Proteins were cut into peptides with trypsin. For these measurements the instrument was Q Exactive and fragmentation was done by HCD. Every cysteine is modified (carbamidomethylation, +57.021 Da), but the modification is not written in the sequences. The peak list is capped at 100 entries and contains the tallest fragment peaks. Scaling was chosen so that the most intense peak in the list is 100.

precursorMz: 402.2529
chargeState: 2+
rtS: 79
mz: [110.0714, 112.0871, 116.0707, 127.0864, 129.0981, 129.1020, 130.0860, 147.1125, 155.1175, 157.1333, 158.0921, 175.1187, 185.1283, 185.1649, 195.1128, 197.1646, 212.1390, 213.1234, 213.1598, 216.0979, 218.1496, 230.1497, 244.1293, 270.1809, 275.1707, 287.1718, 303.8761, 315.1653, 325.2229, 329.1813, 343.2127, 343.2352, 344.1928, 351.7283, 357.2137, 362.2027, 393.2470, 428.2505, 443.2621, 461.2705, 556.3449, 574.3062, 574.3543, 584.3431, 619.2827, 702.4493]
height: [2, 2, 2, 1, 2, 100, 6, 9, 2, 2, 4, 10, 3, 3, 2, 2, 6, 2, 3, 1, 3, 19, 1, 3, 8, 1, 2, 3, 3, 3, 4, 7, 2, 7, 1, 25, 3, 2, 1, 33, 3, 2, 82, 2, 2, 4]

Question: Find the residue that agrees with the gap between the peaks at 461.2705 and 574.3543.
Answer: Between the peaks lies a gap of 113.0838, matching leucine or isoleucine (L/I), for which the residue mass is 113.0841.

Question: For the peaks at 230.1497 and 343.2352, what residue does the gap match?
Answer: The two peaks differ by 113.0855; this matches leucine or isoleucine (L/I), residue mass 113.0841.

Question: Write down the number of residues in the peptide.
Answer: 8 residues.

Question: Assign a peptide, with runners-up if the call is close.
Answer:
1. TKIVSGAK: 99%

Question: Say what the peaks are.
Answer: 129.1020 is y1-H2O, 574.3543 is y6, 461.2705 is y5, 362.2027 is y4, 230.1497 is b2, 147.1125 is y1, 275.1707 is y3, 343.2352 is b3, 351.7283 is y7^2, 130.0860 is y1-NH3, 212.1390 is b2-H2O, 343.2127 is y7-NH3^2, 702.4493 is y7, 325.2229 is b3-H2O, 218.1496 is y2, 556.3449 is y6-H2O, 315.1653 is int(VSGA), 393.2470 is precursor-H2O^2, 213.1598 is int(IV), 185.1649 is int(IV-CO), 213.1234 is b2-NH3, 344.1928 is y4-H2O, 216.0979 is int(SGA), 357.2137 is int(IVSG), 244.1293 is int(VSG), 443.2621 is y5-H2O

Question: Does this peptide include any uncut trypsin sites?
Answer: The number of missed sites is 1: after K2.

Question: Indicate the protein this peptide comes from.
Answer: Titin (TTN, Q8WZ42), residues 6765 to 6772.